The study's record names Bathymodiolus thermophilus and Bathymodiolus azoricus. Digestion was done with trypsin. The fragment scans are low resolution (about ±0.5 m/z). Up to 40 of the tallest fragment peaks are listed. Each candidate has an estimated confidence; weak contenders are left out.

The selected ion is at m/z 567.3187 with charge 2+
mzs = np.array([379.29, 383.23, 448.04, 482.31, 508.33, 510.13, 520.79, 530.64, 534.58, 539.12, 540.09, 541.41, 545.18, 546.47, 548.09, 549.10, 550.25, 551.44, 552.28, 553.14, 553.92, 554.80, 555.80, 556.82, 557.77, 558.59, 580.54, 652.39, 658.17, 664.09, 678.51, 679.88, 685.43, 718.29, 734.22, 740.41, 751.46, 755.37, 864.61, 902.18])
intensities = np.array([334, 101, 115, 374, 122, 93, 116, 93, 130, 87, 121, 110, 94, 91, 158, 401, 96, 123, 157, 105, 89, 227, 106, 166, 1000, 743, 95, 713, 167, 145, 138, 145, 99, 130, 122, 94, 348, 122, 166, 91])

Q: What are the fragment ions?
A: 379.29 is y(3), 508.33 is y(4), 652.39 is y(6), 751.46 is y(7), 864.61 is y(8), 539.12 is y(10)(2+), 383.23 is b(4), 551.44 is b(6)-18, 482.31 is b(5) or y(9)(2+)

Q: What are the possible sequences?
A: GIVLVSGEFGR
Estimated probability: 99%

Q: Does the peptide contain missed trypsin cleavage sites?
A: No.

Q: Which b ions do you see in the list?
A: b4.